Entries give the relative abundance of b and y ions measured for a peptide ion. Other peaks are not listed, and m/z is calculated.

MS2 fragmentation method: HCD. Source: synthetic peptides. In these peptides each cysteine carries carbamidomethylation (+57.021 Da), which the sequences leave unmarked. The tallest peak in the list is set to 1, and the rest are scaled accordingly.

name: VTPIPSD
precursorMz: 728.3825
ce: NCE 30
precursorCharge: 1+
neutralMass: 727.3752
mzs: [201.123, 298.176, 318.130, 411.260, 431.214, 508.313, 528.266, 629.314]
intensities: [0.040, 0.090, 1.000, 0.200, 0.010, 0.010, 0.340, 0.030]
label: ["b(2)", "b(3)", "y(3)", "b(4)", "y(4)", "b(5)", "y(5)", "y(6)"]

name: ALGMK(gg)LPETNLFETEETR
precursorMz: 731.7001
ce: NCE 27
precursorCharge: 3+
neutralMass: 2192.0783
mzs: [175.119, 185.128, 242.150, 276.167, 373.190, 405.209, 456.209, 512.751, 528.281, 534.252, 585.303, 615.328, 635.299, 641.845, 728.412, 733.344, 764.342, 789.886, 910.955, 911.411, 954.508, 1004.986, 1024.495, 1055.555, 1138.537, 1169.598, 1239.585, 1282.682, 1465.681, 1578.765]
intensities: [0.050, 0.240, 0.180, 0.090, 0.030, 0.090, 0.040, 0.030, 0.040, 0.110, 0.080, 0.150, 0.470, 0.120, 0.360, 0.270, 0.760, 0.090, 0.070, 1.000, 0.120, 0.150, 0.160, 0.060, 0.080, 0.140, 0.070, 0.060, 0.270, 0.050]
label: ["y(1)", "b(2)", "b(3)", "y(2)", "b(4)", "y(3)", "y(7) 2+", "y(8) 2+", "b(9) 2+", "y(4)", "b(10) 2+", "b(5)", "y(5)", "b(11) 2+", "b(6)", "y(12) 2+", "y(6)", "y(13) 2+", "y(14) 2+", "y(7)", "b(8)", "y(16) 2+", "y(8)", "b(9)", "y(9)", "b(10)", "y(10)", "b(11)", "y(12)", "y(13)"]

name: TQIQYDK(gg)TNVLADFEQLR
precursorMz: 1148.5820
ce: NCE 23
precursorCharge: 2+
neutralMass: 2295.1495
mzs: [175.119, 230.114, 288.203, 343.198, 416.262, 471.256, 545.304, 634.320, 692.373, 749.346, 807.400, 878.437, 913.458, 977.487, 991.521, 1034.029, 1090.589, 1092.532, 1098.058, 1204.632, 1206.575, 1305.643, 1418.727, 1489.765, 1547.818, 1604.792, 1662.845, 1751.860, 1825.908, 1953.966]
intensities: [0.220, 0.250, 0.120, 0.150, 0.150, 0.240, 0.160, 0.210, 0.360, 0.180, 0.450, 0.530, 0.080, 0.460, 1.000, 0.760, 0.180, 0.260, 0.040, 0.330, 0.120, 0.860, 0.320, 0.190, 0.190, 0.150, 0.200, 0.050, 0.140, 0.050]
label: ["y(1)", "b(2)", "y(2)", "b(3)", "y(3)", "b(4)", "y(4)", "b(5)", "y(5)", "b(6)", "y(6)", "y(7)", "y(14) 2+", "y(15) 2+", "y(8)", "y(16) 2+", "y(9)", "b(8)", "y(17) 2+", "y(10)", "b(9)", "b(10)", "b(11)", "b(12)", "y(12)", "b(13)", "y(13)", "b(14)", "y(14)", "y(15)"]

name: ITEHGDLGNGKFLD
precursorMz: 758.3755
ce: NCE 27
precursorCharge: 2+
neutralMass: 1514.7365
mzs: [215.139, 247.129, 394.197, 481.241, 538.262, 561.781, 586.788, 635.315, 651.310, 653.289, 691.857, 701.833, 750.378, 766.373, 937.437, 978.489, 994.459, 1035.510, 1122.554]
intensities: [0.060, 0.120, 0.110, 0.120, 0.050, 0.220, 0.320, 0.920, 0.110, 0.190, 1.000, 0.210, 0.240, 0.260, 0.140, 0.060, 0.130, 0.190, 0.270]
label: ["b(2)", "y(2)", "y(3)", "b(4)", "b(5)", "b(11) 2+", "y(11) 2+", "b(12) 2+", "y(12) 2+", "b(6)", "b(13) 2+", "y(13) 2+", "y(7)", "b(7)", "b(9)", "y(9)", "b(10)", "y(10)", "b(11)"]

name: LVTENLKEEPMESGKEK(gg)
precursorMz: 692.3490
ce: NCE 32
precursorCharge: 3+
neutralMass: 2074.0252
mzs: [213.160, 261.156, 314.207, 390.198, 510.245, 518.293, 557.293, 575.315, 662.347, 703.335, 759.877, 791.389, 816.898, 881.420, 922.430, 927.515, 931.944, 981.478, 1019.483, 1056.557, 1148.525, 1277.568, 1405.663]
intensities: [0.820, 0.430, 0.080, 0.190, 0.430, 0.190, 0.160, 0.550, 0.780, 0.190, 0.110, 0.660, 0.180, 0.170, 0.270, 0.080, 1.000, 0.210, 0.810, 0.260, 0.150, 0.260, 0.120]
label: ["b(2)", "y(1)", "b(3)", "y(2)", "y(8) 2+", "y(3)", "b(5)", "y(4)", "y(5)", "y(11) 2+", "y(12) 2+", "y(6)", "y(13) 2+", "y(14) 2+", "y(7)", "b(8)", "y(15) 2+", "y(16) 2+", "y(8)", "b(9)", "y(9)", "y(10)", "y(11)"]

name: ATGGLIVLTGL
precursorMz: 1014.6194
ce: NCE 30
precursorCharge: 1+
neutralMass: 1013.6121
mzs: [173.092, 189.123, 287.135, 290.171, 400.219, 403.255, 502.324, 513.303, 612.372, 615.408, 725.456, 826.503, 883.525]
intensities: [0.040, 0.040, 0.160, 0.230, 1.000, 0.060, 0.070, 0.950, 0.730, 0.040, 0.190, 0.080, 0.040]
label: ["b(2)", "y(2)", "b(4)", "y(3)", "b(5)", "y(4)", "y(5)", "b(6)", "b(7)", "y(6)", "b(8)", "b(9)", "b(10)"]

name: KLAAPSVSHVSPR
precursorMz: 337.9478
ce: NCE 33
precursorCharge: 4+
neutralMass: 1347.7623
mzs: [175.119, 242.186, 272.172, 298.169, 313.223, 322.510, 341.685, 359.204, 384.261, 391.219, 392.224, 434.735, 458.272, 483.262, 568.345, 595.331, 682.363, 781.432, 868.464]
intensities: [0.590, 0.050, 0.250, 0.670, 0.440, 0.120, 0.700, 0.820, 0.610, 0.120, 0.010, 0.350, 1.000, 0.070, 0.010, 0.250, 0.450, 0.060, 0.070]
label: ["y(1)", "b(2)", "y(2)", "y(5) 2+", "b(3)", "y(9) 3+", "y(6) 2+", "y(3)", "b(4)", "y(7) 2+", "b(12) 3+", "y(8) 2+", "y(4)", "y(9) 2+", "b(6)", "y(5)", "y(6)", "y(7)", "y(8)"]

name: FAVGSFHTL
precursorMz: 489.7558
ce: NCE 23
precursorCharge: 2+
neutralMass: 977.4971
mzs: [219.113, 233.150, 318.181, 370.208, 375.203, 380.703, 416.222, 424.208, 517.277, 604.309, 661.330, 746.362, 760.399, 831.436]
intensities: [1.000, 0.020, 0.140, 0.050, 0.030, 0.230, 0.020, 0.020, 0.040, 0.100, 0.750, 0.020, 0.890, 0.180]
label: ["b(2)", "y(2)", "b(3)", "y(3)", "b(4)", "y(7) 2+", "y(8) 2+", "b(8) 2+", "y(4)", "y(5)", "y(6)", "b(7)", "y(7)", "y(8)"]

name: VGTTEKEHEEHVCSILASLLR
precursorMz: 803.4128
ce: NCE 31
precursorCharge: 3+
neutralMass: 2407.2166
mzs: [157.097, 175.119, 258.145, 288.203, 359.193, 488.235, 488.319, 559.356, 634.861, 639.291, 672.440, 688.826, 699.382, 745.373, 763.903, 768.841, 785.524, 812.357, 832.433, 868.899, 872.556, 882.432, 896.954, 961.002, 1011.474, 1025.523, 1032.587, 1076.047, 1126.571, 1131.655, 1140.517, 1155.081, 1268.714, 1277.576, 1376.644, 1397.757]
intensities: [0.130, 0.220, 0.080, 0.040, 0.050, 0.040, 0.140, 0.310, 0.150, 0.580, 0.440, 0.280, 0.070, 0.170, 0.110, 0.160, 0.150, 0.100, 0.230, 0.040, 0.430, 0.050, 0.180, 0.290, 0.140, 0.090, 1.000, 0.140, 0.080, 0.380, 0.120, 0.080, 0.080, 0.070, 0.030, 0.050]
label: ["b(2)", "y(1)", "b(3)", "y(2)", "b(4)", "b(5)", "y(4)", "y(5)", "y(11) 2+", "b(11) 2+", "y(6)", "b(12) 2+", "y(12) 2+", "b(7)", "y(13) 2+", "b(13) 2+", "y(7)", "b(14) 2+", "y(14) 2+", "b(15) 2+", "y(8)", "b(8)", "y(15) 2+", "y(16) 2+", "b(9)", "y(17) 2+", "y(9)", "y(18) 2+", "y(19) 2+", "y(10)", "b(10)", "y(20) 2+", "y(11)", "b(11)", "b(12)", "y(12)"]

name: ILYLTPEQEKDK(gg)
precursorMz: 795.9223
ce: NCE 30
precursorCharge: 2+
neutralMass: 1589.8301
mzs: [227.175, 261.156, 376.183, 390.239, 494.241, 503.323, 504.278, 544.765, 604.370, 633.320, 682.838, 761.379, 890.421, 987.474, 1088.522, 1201.606, 1364.669]
intensities: [0.330, 0.030, 0.030, 0.320, 0.140, 0.040, 0.090, 0.100, 0.050, 0.060, 0.030, 0.070, 0.050, 1.000, 0.370, 0.140, 0.110]
label: ["b(2)", "y(1)", "y(2)", "b(3)", "y(7) 2+", "b(4)", "y(3)", "y(8) 2+", "b(5)", "y(4)", "y(10) 2+", "y(5)", "y(6)", "y(7)", "y(8)", "y(9)", "y(10)"]